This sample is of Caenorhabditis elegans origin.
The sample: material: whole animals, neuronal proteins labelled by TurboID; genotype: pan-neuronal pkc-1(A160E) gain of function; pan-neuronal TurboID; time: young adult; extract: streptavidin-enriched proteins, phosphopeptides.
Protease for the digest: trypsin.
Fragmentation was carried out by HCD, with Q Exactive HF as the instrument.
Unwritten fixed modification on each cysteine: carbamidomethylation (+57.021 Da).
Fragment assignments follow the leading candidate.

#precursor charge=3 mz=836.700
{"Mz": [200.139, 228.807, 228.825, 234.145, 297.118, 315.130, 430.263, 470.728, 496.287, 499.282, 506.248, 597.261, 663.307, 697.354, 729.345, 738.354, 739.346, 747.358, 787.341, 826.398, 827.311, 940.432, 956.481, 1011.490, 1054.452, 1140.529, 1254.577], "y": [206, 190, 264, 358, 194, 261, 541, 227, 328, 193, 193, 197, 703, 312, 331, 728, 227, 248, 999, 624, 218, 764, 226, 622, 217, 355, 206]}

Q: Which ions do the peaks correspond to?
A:
234.145,y2
297.118,int. ENA-H2O
315.130,int. ENA
430.263,y4
470.728,b8++
496.287,b4
499.282,y5-H3PO4
506.248,b9++
597.261,y5
663.307,b12++
697.354,b6
729.345,y7-H3PO4
826.398,b7
827.311,y7
940.432,b8
956.481,y9-H3PO4
1011.490,b9
1054.452,y9
1140.529,b10
1254.577,b11

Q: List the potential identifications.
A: RPLESNENAENAENLDDS[+79.9663]PVSK - 0.99

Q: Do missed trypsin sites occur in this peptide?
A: Count: 0.

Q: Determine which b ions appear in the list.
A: b4, b6, b7, b8, b9, b10, b11 and b12.